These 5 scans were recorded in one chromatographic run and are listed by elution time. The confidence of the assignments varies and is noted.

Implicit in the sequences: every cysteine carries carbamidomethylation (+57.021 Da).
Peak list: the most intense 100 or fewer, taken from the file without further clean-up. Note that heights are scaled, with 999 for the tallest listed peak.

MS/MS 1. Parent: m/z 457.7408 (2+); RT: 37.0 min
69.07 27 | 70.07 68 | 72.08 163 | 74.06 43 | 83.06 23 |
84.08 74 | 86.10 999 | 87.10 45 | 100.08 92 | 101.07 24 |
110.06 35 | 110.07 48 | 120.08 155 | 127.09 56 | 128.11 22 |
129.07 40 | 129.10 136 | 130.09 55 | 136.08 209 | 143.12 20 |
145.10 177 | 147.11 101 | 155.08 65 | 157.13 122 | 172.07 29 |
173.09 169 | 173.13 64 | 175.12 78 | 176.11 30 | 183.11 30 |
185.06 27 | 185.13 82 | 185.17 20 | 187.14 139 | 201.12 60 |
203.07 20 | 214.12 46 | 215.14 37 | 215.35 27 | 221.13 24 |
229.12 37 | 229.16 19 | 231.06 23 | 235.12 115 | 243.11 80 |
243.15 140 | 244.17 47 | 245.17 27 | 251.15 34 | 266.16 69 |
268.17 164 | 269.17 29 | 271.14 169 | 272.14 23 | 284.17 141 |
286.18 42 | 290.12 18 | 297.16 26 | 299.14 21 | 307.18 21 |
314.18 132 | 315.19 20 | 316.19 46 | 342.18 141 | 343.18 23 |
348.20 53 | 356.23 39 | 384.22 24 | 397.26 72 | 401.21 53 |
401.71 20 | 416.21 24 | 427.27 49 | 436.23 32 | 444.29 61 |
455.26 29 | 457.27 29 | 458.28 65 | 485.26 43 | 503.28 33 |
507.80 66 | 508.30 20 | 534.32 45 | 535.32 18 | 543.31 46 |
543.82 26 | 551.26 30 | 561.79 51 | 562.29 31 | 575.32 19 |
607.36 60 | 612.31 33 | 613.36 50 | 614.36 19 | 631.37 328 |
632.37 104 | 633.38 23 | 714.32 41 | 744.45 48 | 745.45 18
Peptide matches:
1. GSYYAVVR, probability 0.55
Assigned peaks:
* 175.12 = y(1)
* 444.29 = y(4)
* 607.36 = y(5)
* 356.23 = y(3)-NH3
* 427.27 = y(4)-NH3
* 290.12 = b(3)-H2O
* 72.08 = imm V
* 136.08 = imm Y

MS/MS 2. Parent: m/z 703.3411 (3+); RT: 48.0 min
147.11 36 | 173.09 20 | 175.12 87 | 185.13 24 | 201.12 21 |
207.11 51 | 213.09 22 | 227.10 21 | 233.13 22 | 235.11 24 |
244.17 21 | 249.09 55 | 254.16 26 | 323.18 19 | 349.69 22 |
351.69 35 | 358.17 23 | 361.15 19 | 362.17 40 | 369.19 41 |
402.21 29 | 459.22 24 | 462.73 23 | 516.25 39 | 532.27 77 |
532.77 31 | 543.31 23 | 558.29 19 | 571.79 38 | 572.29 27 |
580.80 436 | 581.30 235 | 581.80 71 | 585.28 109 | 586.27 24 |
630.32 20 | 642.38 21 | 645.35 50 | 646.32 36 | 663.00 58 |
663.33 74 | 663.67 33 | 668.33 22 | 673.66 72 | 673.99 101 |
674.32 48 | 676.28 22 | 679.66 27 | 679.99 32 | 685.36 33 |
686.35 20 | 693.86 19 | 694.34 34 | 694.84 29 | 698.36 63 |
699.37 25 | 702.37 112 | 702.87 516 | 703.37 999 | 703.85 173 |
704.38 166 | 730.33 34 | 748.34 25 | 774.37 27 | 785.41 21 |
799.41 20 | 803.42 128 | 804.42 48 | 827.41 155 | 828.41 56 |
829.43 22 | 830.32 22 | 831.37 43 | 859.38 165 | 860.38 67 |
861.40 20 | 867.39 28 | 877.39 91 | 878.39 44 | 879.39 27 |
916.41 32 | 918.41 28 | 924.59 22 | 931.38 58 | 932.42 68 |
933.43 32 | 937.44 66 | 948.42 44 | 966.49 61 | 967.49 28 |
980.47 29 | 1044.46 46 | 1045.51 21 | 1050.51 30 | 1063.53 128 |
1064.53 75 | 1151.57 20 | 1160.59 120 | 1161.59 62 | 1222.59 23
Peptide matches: no peptide assigned

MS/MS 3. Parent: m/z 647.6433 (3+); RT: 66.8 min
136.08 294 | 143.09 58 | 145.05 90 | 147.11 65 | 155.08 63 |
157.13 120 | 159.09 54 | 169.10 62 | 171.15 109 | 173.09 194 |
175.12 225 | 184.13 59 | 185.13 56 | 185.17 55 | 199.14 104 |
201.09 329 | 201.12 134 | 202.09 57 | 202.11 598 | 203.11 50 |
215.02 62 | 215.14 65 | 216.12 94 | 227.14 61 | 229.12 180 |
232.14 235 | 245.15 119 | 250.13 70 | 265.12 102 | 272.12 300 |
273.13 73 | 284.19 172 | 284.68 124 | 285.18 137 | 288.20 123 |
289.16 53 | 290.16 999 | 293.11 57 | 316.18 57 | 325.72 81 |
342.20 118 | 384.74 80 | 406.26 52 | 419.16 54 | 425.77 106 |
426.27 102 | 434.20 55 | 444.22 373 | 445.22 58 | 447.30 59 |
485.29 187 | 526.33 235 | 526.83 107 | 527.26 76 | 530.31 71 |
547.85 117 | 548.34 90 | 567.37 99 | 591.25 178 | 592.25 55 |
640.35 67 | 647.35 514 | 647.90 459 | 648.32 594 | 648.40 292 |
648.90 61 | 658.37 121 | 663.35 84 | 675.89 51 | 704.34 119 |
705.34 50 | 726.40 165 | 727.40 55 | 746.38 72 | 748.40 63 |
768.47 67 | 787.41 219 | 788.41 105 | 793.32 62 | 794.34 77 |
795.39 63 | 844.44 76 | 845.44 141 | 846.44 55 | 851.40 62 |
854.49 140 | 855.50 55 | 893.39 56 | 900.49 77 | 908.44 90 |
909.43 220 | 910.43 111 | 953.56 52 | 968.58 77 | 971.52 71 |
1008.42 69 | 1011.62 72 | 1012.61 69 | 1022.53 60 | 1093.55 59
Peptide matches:
1. VVVGM(ox)DVASSEFLM(ox)PDGR, probability 0.95
Assigned peaks:
* 175.12 = y(1)
* 232.14 = y(2)
* 444.22 = y(4)
* 591.25 = y(5)
* 704.34 = y(6)
* 851.40 = y(7)
* 199.14 = b(2)
* 787.41 = b(8)
* 527.26 = y(5)-CH4SO
* 171.15 = a(2)
* 445.22 = y(4) M+1
* 592.25 = y(5) M+1
* 705.34 = y(6) M+1
* 788.41 = b(8) M+1

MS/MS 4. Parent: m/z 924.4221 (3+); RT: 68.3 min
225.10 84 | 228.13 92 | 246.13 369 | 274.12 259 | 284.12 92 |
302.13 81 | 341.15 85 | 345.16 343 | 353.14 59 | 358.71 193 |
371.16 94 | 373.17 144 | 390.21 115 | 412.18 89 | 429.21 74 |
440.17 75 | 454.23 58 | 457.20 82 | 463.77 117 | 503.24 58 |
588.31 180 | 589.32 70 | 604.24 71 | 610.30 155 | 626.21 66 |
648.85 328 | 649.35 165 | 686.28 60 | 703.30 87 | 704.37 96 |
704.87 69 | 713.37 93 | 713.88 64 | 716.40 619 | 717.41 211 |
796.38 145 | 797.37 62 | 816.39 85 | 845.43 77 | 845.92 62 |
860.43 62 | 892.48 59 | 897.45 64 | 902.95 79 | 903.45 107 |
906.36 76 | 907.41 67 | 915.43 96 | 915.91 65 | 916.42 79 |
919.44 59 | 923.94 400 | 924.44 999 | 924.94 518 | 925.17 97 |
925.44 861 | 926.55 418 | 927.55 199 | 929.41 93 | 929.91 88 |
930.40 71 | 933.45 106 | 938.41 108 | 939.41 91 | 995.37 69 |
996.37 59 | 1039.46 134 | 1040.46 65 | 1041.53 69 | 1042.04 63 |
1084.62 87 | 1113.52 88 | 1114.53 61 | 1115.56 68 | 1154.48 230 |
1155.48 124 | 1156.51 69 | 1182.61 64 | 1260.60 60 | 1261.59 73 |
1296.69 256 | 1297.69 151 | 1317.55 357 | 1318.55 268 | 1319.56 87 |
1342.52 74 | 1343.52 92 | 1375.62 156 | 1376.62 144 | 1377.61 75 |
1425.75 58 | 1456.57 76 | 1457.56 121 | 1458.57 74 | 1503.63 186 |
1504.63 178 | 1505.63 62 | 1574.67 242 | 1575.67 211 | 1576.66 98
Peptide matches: none found

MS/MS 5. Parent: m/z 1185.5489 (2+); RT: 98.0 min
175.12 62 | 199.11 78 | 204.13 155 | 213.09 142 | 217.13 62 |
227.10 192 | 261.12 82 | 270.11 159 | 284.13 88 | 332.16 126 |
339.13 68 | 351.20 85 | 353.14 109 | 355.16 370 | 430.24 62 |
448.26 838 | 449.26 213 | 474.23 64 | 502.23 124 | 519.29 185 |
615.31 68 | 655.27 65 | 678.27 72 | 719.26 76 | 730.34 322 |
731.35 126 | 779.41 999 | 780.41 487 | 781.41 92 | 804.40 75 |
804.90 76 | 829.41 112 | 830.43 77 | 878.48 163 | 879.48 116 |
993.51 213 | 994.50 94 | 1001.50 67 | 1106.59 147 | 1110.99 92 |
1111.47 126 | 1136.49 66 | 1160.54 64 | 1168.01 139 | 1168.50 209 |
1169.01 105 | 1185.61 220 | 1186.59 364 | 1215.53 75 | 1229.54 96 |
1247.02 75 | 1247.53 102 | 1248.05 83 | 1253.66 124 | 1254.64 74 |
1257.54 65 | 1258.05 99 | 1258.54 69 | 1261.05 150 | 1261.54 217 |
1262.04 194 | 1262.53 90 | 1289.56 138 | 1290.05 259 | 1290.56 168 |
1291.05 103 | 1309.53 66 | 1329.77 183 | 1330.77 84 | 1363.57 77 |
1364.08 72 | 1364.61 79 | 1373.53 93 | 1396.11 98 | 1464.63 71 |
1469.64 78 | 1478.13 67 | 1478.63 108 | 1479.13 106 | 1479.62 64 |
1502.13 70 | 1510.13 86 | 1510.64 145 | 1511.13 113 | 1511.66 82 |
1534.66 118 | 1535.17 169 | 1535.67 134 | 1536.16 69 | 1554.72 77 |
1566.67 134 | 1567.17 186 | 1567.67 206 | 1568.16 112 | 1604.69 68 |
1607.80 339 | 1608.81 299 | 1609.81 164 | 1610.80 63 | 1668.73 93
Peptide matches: none found

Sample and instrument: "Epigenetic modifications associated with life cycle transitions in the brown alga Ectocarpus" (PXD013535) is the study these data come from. The analysed material came from Ectocarpus siliculosus. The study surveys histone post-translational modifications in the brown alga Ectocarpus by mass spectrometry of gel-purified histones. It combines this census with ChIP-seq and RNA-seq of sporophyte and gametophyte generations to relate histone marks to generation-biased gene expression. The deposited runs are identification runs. Experimental condition: strain: Ec32; material: histones from isolated nuclei; extract: acid-extracted histones, SDS-PAGE gel band, protease digest. Digestion enzyme: trypsin. Tandem mass spectra were obtained on Q Exactive HF-X by means of HCD fragmentation.